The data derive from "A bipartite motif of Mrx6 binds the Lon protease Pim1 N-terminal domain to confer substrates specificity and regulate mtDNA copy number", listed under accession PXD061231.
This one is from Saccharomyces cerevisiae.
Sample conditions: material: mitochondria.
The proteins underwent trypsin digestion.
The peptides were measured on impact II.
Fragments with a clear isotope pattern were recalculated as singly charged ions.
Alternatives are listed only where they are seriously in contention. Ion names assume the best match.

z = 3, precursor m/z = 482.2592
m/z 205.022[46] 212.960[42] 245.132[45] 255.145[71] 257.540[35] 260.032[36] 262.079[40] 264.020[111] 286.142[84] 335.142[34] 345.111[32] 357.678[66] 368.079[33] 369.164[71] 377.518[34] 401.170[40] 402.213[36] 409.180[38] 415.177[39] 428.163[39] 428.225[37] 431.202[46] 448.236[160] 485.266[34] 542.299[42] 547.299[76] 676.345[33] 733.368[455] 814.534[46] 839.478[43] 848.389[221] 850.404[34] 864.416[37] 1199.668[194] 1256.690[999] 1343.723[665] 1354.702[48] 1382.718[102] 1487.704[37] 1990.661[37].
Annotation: y8 at 839.48 | y11 at 1199.67 | y12 at 1256.69 | y13 at 1343.72 | y2-NH3 at 255.15
Top candidate: TSGGFRPLSVGNPR, fairly high, 90%
Modified residues: none | Molecular formula: C62H101N21O19 | Monoisotopic mass: 1443.7583 Da | Error: -1.7 ppm | Protein: Putative COX1/OXI3 intron 2 protein (AI2, P03876) | Taxon: Saccharomyces cerevisiae | Measured neutral mass: 1443.756 Da